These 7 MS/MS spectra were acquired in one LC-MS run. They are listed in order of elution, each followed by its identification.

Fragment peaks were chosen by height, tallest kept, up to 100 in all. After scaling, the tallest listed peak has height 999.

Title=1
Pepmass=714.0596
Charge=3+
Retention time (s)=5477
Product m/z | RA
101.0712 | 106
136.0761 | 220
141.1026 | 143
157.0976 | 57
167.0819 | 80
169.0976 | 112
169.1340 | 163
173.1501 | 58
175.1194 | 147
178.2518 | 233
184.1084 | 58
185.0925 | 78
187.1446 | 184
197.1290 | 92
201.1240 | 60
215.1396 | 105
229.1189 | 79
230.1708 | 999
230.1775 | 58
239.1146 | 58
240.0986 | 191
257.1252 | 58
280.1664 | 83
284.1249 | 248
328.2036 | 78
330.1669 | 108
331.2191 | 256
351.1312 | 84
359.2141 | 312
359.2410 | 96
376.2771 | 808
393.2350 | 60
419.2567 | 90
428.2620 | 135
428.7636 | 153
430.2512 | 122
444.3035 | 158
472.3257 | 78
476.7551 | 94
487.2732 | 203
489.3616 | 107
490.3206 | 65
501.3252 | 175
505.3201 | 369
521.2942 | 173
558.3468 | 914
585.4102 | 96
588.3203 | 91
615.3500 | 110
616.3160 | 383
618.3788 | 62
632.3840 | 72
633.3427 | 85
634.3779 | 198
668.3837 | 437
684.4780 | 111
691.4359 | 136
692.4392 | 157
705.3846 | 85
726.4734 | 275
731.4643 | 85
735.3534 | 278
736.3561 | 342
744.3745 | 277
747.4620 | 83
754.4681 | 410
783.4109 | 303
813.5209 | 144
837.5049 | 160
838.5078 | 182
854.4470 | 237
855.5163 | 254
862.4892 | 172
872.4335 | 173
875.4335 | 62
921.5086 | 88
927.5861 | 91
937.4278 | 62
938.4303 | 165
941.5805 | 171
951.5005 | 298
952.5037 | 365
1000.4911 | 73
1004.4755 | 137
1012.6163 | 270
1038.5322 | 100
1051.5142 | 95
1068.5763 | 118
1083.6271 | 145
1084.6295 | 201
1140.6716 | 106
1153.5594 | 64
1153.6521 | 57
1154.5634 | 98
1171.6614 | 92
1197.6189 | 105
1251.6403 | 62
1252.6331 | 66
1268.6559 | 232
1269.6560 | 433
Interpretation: (+229.16)-EAGEQQQQAQEVLIALR
Assignment confidence: 0.99
Peak annotations:
230.1708: whole tag
616.3160: b4
359.2141: b1
744.3745: b5
1012.6163: y9
331.2191: a1
487.2732: b3
872.4335: b6
941.5805: y8
175.1194: y1
813.5209: y7
430.2512: b2
684.4780: y6
101.0712: imm. Q
1140.6716: y10
359.2410: y3
585.4102: y5
588.3203: a4
472.3257: y4
1000.4911: b7

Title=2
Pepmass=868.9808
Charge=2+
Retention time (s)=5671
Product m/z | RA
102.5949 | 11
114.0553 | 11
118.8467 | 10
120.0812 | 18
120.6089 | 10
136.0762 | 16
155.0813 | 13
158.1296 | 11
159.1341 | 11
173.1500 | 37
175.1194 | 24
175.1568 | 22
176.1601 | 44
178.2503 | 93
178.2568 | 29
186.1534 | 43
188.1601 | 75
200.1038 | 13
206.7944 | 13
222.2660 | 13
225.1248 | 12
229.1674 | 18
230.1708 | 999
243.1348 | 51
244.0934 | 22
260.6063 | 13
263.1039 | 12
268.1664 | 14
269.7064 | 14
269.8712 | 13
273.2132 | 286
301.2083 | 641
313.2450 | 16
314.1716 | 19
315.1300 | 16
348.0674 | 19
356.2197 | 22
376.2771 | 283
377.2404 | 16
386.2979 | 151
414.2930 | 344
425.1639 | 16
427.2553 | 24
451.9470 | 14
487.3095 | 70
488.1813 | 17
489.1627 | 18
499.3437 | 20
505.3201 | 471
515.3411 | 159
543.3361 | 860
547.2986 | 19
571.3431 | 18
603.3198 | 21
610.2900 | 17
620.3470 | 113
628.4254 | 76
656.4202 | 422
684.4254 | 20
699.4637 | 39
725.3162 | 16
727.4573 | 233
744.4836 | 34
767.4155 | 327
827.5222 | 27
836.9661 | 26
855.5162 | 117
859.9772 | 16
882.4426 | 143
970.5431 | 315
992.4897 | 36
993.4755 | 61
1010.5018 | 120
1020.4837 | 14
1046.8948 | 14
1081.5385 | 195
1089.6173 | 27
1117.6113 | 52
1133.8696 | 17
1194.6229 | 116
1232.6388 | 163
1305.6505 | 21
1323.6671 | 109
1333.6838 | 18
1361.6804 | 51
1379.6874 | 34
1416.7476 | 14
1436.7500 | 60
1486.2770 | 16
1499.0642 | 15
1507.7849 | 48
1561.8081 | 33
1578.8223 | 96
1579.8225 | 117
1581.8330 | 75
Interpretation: (+229.16)-AIELAQDFDEK(+229.16)
Assignment confidence: 0.99
Peak annotations:
230.1708: whole tag
543.3361: b3
301.2083: b1
505.3201: y2
656.4202: b4
414.2930: b2
767.4155: y4
970.5431: b7
273.2132: a1
376.2771: y1
727.4573: b5
1081.5385: y7
1232.6388: b9
515.3411: a3
386.2979: a2
882.4426: y5
1010.5018: y6
855.5162: b6
1194.6229: y8
620.3470: y3
1323.6671: y9
628.4254: a4
487.3095: y2-H2O
993.4755: y6-NH3
1436.7500: y10
1117.6113: b8
1361.6804: b10
243.1348: internal IE
699.4637: a5
992.4897: y6-H2O
1089.6173: a8
827.5222: a6
427.2553: internal IELA
356.2197: internal IEL
244.0934: internal QD
603.3198: y3-NH3
1305.6505: y9-H2O
314.1716: internal ELA
120.0812: imm. F
1333.6838: a10
859.9772: precursor-H2O++
315.1300: internal AQD
200.1038: internal AQ
263.1039: internal DF
225.1248: internal IE-H2O

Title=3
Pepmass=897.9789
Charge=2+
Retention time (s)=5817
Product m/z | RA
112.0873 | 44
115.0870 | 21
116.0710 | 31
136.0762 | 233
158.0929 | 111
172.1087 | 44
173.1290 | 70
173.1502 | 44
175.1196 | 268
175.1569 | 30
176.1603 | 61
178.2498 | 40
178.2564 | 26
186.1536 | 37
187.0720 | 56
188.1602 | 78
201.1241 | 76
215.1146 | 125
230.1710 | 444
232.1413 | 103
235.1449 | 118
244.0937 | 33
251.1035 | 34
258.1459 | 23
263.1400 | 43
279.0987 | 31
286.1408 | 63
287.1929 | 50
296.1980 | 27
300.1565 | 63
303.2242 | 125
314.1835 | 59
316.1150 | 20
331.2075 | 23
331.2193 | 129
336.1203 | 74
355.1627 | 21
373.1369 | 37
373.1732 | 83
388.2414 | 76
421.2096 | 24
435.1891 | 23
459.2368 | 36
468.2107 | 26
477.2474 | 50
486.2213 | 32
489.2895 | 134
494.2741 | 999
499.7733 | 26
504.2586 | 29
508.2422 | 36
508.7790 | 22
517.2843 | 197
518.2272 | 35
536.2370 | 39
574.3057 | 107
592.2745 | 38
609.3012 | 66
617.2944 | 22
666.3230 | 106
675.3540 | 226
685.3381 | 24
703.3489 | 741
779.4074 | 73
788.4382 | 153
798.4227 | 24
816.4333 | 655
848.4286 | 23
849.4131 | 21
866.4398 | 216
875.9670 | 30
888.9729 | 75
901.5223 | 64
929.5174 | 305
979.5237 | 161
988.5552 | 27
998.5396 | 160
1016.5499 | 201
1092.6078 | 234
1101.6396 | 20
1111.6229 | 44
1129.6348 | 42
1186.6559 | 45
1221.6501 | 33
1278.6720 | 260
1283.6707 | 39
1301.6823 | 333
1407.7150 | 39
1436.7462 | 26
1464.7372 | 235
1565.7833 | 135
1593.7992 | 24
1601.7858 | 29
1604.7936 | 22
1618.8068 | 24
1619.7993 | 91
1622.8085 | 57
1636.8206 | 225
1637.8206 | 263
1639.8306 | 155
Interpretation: (+229.16)-TGEGELISLGDYVGR
Assignment confidence: 0.99
Peak annotations:
494.2741: y4
703.3489: b5
816.4333: b6
230.1710: whole tag
1301.6823: b11
929.5174: b7
175.1196: y1
1278.6720: y12
1464.7372: b12
1092.6078: y10
136.0762: imm. Y
675.3540: a5
866.4398: y8
1016.5499: b8
517.2843: b3
979.5237: y9
998.5396: b8-H2O
788.4382: a6
489.2895: a3
331.2193: b1
215.1146: y2-NH3
303.2242: a1
235.1449: internal YV-CO
158.0929: y1-NH3
574.3057: b4
666.3230: y6
232.1413: y2
373.1732: internal SLGD
388.2414: b2
201.1241: internal IS
888.9729: precursor-H2O++
336.1203: internal GDY
779.4074: y7
173.1290: internal IS-CO
609.3012: y5
901.5223: a7
286.1408: internal LGD
300.1565: internal GEL
314.1835: y3-NH3
187.0720: internal GE
477.2474: y4-NH3
1186.6559: b10
1111.6229: b9-H2O
112.0873: imm. R-NH3
263.1400: internal YV
1129.6348: b9
1407.7150: y13
1283.6707: b11-H2O
592.2745: y5-NH3
373.1369: internal GEGE
251.1035: internal DY-CO
1221.6501: y11
244.0937: internal GEG
279.0987: internal DY
988.5552: a8
1436.7462: a12
685.3381: b5-H2O
798.4227: b6-H2O
435.1891: internal GDYV
258.1459: internal SLG
848.4286: y8-H2O
331.2075: y3
849.4131: y8-NH3
1101.6396: a9
316.1150: internal EGE

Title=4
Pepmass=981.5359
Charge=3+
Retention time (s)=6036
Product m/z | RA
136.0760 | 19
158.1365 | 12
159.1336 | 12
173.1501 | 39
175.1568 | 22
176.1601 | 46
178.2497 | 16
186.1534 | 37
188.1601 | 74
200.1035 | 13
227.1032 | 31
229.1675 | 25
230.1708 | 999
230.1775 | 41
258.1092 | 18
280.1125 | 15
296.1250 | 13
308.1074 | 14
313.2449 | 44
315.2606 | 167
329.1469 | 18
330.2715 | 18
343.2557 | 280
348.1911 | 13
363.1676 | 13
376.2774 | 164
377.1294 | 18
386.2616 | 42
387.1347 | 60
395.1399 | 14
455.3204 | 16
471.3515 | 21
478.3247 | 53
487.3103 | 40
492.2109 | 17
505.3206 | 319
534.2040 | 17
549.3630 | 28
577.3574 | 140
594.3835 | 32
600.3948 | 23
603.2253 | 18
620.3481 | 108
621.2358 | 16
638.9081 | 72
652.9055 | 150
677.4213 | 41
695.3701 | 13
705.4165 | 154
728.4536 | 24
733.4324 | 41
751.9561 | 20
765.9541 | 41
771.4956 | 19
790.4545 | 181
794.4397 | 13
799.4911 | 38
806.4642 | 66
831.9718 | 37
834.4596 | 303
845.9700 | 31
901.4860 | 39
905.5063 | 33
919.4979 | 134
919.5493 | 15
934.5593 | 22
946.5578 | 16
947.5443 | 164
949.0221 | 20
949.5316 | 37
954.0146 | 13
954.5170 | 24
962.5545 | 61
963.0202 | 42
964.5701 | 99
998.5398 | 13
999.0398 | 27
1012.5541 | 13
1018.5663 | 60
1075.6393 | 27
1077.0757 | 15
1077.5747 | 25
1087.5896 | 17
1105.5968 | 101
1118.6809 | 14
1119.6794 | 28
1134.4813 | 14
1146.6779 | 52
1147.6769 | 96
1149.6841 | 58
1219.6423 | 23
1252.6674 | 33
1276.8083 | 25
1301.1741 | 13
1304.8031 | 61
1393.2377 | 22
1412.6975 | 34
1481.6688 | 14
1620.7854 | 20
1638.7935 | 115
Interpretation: (+229.16)-LYAQELK(+229.16)PEC(+57.02)FSVEGLDEK(+229.16)
Assignment confidence: 0.99
Peak annotations:
230.1708: whole tag
505.3206: y2
834.4596: b5
343.2557: b1
790.4545: y5
315.2606: a1
947.5443: b6
376.2774: y1
705.4165: b4
652.9055: b7++
577.3574: b3
919.4979: y6
1638.7935: y12
620.3481: y3
1105.5968: y8
806.4642: a5
1304.8031: b7
387.1347: internal PEC(+57.02)
1018.5663: y7
478.3247: a2
963.0202: b12++
765.9541: b9++
733.4324: y4
677.4213: a4
487.3103: y2-H2O
901.4860: y6-H2O
1412.6975: y10
1252.6674: y9
845.9700: b10++
227.1032: internal PE
549.3630: a3
999.0398: y13++ iso1
1077.5747: b14++ iso1
1276.8083: a7
728.4536: internal QELK(+229.16)
954.5170: b12-H2O++ iso1
1219.6423: b17++
600.3948: internal ELK(+229.16)
471.3515: internal LK(+229.16)
1620.7854: y12-H2O
136.0760: imm. Y
329.1469: internal AQE
258.1092: internal QE
377.1294: internal C(+57.02)FS-H2O
1087.5896: y8-H2O
492.2109: internal YAQE
534.2040: internal PEC(+57.02)F
621.2358: internal PEC(+57.02)FS
455.3204: internal K(+229.16)P
1077.0757: b14++
919.5493: a6
280.1125: internal C(+57.02)F-CO
395.1399: internal C(+57.02)FS
308.1074: internal C(+57.02)F
1012.5541: b13++
998.5398: y13++
954.0146: b12-H2O++
200.1035: internal AQ
363.1676: internal YAQ

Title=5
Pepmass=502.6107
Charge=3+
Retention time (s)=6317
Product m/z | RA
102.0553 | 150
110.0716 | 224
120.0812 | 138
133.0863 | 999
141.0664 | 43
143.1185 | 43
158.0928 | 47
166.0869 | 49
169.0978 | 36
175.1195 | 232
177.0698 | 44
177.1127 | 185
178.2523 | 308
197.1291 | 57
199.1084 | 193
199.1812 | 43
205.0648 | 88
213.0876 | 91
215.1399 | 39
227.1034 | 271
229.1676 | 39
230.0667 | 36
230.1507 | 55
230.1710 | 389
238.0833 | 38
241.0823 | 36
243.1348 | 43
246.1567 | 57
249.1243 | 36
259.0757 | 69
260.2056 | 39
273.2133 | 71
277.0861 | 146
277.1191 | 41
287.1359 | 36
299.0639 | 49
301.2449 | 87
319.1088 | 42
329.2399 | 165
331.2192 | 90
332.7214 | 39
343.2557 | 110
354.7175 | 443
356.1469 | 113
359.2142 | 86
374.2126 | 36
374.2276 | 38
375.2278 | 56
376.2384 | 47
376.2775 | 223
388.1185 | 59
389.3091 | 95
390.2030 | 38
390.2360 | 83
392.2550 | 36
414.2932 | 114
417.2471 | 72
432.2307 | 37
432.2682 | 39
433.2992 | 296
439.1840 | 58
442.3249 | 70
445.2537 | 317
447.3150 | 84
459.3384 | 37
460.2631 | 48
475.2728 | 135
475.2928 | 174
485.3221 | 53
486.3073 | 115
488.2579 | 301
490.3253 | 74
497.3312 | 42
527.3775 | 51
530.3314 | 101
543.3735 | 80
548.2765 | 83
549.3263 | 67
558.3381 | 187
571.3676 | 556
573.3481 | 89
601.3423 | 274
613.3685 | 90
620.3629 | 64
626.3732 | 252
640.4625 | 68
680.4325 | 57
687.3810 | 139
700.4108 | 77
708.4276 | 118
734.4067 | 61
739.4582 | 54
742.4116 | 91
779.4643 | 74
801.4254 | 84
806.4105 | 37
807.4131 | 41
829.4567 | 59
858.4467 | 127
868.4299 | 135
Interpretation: (+229.16)-EEIVEM(+15.99)LLER
Assignment confidence: 0.90
Peak annotations:
230.1710: whole tag
488.2579: b2
601.3423: b3
175.1195: y1
102.0553: imm. E
530.3314: y4
742.4116: y6-CH4SO
613.3685: y5-CH4SO
331.2192: a1
573.3481: a3
359.2142: b1
700.4108: b4
417.2471: y3
829.4567: b5
460.2631: a2
158.0928: y1-NH3
806.4105: y6
287.1359: y2-NH3

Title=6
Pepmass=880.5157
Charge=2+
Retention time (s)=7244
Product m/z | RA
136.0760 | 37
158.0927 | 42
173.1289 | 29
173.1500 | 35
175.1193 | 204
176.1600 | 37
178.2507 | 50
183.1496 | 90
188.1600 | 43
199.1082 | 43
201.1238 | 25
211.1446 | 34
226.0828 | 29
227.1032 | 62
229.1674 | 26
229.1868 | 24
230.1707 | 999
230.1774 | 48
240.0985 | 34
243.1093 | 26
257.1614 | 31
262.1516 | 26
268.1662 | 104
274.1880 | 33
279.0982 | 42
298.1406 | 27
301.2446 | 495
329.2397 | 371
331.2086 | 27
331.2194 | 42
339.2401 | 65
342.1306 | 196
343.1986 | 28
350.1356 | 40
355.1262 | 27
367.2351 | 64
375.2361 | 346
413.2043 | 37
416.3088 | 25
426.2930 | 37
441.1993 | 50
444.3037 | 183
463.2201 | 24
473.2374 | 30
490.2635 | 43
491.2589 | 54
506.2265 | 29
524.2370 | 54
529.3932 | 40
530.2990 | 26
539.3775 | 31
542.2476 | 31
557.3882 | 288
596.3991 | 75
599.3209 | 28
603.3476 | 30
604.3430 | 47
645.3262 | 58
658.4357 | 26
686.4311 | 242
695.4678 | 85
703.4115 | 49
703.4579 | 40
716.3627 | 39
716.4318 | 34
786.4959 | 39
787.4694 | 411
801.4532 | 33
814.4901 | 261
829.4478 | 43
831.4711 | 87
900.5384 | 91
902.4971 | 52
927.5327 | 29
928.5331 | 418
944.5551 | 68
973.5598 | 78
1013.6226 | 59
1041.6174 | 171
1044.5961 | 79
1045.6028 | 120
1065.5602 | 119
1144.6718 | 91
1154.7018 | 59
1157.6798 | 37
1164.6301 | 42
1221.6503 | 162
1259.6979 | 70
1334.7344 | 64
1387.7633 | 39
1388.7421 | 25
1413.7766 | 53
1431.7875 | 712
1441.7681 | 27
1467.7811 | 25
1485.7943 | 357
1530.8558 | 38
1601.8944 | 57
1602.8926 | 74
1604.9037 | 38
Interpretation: (+229.16)-VPLGVYDALIDTVR
Assignment confidence: 0.99
Peak annotations:
230.1707: whole tag
1431.7875: y13
301.2446: a1
787.4694: y7
329.2397: b1
375.2361: y3
175.1193: y1
1221.6503: y11
1065.5602: y9
268.1662: internal PLG
695.4678: b5
1044.5961: b8
973.5598: b7
596.3991: b4
1334.7344: y12
367.2351: internal PLGV
645.3262: internal PLGVYD
1413.7766: y13-H2O
902.4971: y8
490.2635: y4
158.0927: y1-NH3
1164.6301: y10
350.1356: internal YDA
136.0760: imm. Y
426.2930: b2
1157.6798: b9
716.4318: y6
274.1880: y2
539.3775: b3
257.1614: y2-NH3
603.3476: y5
473.2374: y4-NH3
530.2990: internal PLGVY
463.2201: internal YDAL
Another precursor seems to contribute: (+229.16)-TLIEQNLIPEDVTIQVLTQSR, 3+, precursor 880.50. Ions: y2 262.1516, b2 444.3037, y4 491.2589, b3 557.3882, y5 604.3430, b4 686.4311, y6 703.4115, b5 814.4901, y7 831.4711, b6 928.5331, y8 944.5551, b7 1041.6174, y9 1045.6028, y10 1144.6718, b8 1154.7018, y11 1259.6979, y12 1388.7421, y13 1485.7943

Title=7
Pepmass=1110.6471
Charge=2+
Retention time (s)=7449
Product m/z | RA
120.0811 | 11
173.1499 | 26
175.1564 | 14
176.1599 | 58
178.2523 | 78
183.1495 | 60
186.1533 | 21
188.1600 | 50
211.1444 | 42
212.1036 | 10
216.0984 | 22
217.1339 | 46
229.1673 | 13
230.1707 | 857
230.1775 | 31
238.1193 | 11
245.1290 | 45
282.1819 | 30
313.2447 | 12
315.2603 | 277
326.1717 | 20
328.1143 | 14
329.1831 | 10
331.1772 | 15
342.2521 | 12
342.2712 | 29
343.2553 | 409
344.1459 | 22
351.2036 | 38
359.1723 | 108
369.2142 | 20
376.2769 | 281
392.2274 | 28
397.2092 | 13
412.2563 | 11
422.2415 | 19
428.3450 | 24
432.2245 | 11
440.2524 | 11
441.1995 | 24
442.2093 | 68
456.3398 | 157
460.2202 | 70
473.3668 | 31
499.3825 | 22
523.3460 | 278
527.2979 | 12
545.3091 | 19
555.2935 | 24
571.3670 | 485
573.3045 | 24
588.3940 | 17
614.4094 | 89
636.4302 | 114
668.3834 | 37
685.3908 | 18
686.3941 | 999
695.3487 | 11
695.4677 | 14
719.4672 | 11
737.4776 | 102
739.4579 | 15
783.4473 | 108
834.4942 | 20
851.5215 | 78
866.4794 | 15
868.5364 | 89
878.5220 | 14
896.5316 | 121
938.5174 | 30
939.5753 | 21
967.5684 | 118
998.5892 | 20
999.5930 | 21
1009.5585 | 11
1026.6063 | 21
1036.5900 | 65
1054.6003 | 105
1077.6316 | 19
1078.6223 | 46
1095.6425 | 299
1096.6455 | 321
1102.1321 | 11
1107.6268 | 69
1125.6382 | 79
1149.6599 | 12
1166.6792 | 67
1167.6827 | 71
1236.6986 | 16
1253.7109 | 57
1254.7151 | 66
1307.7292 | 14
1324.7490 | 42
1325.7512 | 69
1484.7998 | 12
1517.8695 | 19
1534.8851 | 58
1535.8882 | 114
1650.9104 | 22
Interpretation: (+229.16)-ILDDPIASAPFNTLFK(+229.16)
Assignment confidence: 0.99
Peak annotations:
686.3941: b4
230.1707: whole tag
571.3670: b3
343.2553: b1
1096.6455: y7 iso1
1095.6425: y7
376.2769: y1
523.3460: y2
315.2603: a1
456.3398: b2
896.5316: b6
967.5684: b7
636.4302: y3
359.1723: internal PFN
783.4473: b5
1054.6003: b8
737.4776: y4
868.5364: a6
1125.6382: b9
851.5215: y5
1167.6827: y8 iso1
460.2202: internal PFNT
1107.6268: b9-H2O
1166.6792: y8
1254.7151: y9 iso1
1036.5900: b8-H2O
183.1495: internal PI-CO
1534.8851: y12
1253.7109: y9
217.1339: internal PF-CO
1078.6223: y7-NH3
245.1290: internal PF
211.1444: internal PI
1324.7490: y10
668.3834: b4-H2O
282.1819: internal PIA
441.1995: internal LDDP
428.3450: a2
573.3045: internal PFNTL
344.1459: internal LDD
216.0984: internal NT
939.5753: a7
999.5930: y6 iso1
1026.6063: a8
998.5892: y6
369.2142: internal PIAS
326.1717: internal DPI
834.4942: y5-NH3
1077.6316: y7-H2O
1517.8695: y12-NH3
328.1143: internal DDP
878.5220: b6-H2O
1307.7292: y10-NH3
397.2092: internal DPIA
1149.6599: y8-NH3
440.2524: internal PIASA
719.4672: y4-H2O
120.0811: imm. F
1102.1321: precursor-NH3++
329.1831: internal NTL

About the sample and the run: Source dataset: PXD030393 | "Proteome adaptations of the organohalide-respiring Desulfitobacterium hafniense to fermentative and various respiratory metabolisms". Biological source: Desulfitobacterium hafniense DCB-2. Experimental condition: strain: DCB-2; material: cells; extract: OFF-Gel peptide fraction; fraction: 01. Proteolytic enzyme: trypsin. Fragmentation was carried out by HCD, with Orbitrap Fusion Lumos as the instrument.